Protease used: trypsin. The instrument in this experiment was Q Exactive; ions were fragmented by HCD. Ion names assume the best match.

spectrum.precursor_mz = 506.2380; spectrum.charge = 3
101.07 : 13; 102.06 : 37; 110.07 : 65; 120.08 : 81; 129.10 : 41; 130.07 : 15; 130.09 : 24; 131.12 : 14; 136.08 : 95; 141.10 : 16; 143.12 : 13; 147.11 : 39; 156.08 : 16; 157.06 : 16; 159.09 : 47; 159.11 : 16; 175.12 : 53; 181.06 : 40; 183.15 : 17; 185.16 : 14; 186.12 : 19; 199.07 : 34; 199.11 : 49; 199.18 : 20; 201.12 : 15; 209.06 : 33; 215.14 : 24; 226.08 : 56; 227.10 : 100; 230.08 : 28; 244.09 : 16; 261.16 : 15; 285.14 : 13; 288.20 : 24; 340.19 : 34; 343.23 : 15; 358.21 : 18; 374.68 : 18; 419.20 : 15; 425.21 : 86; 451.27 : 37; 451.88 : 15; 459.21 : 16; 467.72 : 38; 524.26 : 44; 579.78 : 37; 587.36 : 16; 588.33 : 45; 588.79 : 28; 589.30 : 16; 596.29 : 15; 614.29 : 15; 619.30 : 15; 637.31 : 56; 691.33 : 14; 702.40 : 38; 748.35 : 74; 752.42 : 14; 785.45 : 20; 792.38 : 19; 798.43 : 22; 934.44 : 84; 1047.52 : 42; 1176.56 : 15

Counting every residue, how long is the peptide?
It has 11 residues.

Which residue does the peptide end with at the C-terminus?
R, that is, arginine.

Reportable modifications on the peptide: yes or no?
Yes, the peptide has carbamidomethylation on C7.

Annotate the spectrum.
y1 at 175.12, y2 at 288.20, y3 at 451.27, y4 at 588.33, y5 at 748.35, y5(2+) at 374.68, y6 at 934.44, y6(2+) at 467.72, y7 at 1047.52, y7(2+) at 524.26, y8 at 1176.56, y8(2+) at 588.79, y9(2+) at 637.31, y9(3+) at 425.21, b2 at 244.09, y6-NH3(2+) at 459.21, y8-H2O(2+) at 579.78, b2-H2O at 226.08, a1 at 102.06, PE-CO internal at 199.11, PE internal at 227.10, PEI internal at 340.19, H immonium at 110.07, Y immonium at 136.08, W immonium at 159.09

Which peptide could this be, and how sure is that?
1. ENPEIWC[+57.0215]HYLR (almost certain, 99%)